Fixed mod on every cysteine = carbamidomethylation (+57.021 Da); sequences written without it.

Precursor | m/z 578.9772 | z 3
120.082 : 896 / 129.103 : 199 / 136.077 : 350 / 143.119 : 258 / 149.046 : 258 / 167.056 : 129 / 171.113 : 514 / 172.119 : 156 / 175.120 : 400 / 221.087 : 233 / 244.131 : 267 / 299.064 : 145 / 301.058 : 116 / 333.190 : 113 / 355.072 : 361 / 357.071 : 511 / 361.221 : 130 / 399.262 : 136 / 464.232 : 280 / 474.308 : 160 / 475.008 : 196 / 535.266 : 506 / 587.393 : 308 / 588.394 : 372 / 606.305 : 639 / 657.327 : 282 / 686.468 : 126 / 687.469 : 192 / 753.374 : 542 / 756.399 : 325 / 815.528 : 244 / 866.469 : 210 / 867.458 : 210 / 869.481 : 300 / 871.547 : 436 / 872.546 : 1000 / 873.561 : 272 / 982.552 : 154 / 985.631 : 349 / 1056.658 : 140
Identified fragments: 175.12 is y1 +R, 333.19 is y3 +AS, 464.23 is y4 +M, 535.27 is y5 +A, 606.31 is y6 +A, 753.37 is y7 +F, 866.47 is y8 +L, 657.33 is b6, 756.40 is b7 +V, 869.48 is b8 +L, 982.55 is b9 +L, 129.10 is a2, 120.08 is Imm-F
Interpretation: GVEKDQVLLFAAMASR
Confidence: confident
Next best: n/a
Monoisotopic mass: 1733.9134 Da
Bonds covered: 9 of 15
Precursor neutral mass: 1733.910 Da

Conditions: The sample was prepared from Arabidopsis thaliana. The digesting enzyme was trypsin. Instrument: Orbitrap Exploris 480, HCD.